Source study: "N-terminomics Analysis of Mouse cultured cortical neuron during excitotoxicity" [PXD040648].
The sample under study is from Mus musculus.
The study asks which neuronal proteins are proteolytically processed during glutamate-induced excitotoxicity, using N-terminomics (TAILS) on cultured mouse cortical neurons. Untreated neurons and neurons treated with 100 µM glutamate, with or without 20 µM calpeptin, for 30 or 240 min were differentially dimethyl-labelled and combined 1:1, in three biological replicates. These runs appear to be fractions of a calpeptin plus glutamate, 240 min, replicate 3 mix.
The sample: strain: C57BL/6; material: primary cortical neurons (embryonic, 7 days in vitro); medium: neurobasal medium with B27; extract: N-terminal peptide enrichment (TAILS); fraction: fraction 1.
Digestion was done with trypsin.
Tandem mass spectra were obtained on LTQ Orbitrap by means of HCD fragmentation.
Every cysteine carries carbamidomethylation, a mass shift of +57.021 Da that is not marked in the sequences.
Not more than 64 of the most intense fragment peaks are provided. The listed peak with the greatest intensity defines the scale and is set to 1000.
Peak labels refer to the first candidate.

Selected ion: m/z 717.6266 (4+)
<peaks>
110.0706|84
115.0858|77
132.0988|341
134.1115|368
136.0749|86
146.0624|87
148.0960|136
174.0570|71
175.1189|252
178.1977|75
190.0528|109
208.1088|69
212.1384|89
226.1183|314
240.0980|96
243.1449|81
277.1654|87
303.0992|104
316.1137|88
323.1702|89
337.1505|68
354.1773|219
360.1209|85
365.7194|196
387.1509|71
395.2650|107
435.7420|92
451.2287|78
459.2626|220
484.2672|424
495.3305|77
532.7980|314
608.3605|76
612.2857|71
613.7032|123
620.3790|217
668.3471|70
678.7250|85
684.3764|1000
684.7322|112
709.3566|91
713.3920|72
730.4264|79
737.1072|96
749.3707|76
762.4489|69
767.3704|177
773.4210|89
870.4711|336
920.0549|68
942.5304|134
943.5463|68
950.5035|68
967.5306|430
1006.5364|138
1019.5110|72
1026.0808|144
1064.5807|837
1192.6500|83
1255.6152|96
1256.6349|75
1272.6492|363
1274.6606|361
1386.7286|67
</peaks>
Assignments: 175.1189 y1; 773.4210 y7; 870.4711 y8; 435.7420 y8++; 967.5306 y9; 484.2672 y9++; 1064.5807 y10; 532.7980 y10++; 1192.6500 y11; 459.2626 b3; 684.3764 b5; 1006.5364 b8; 950.5035 y9-NH3; 395.2650 b3-CH4SO; 620.3790 b5-CH4SO; 1386.7286 b12-CH4SO; 226.1183 PQ internal; 323.1702 PQP internal; 354.1773 PQQ internal; 451.2287 QPPQ internal
Likeliest peptide: M[+15.9949]LK[+70.0419]PQPPQQTSQPQQPPPTQQAVAR, 0.35
Precursor neutral mass: 2866.477 Da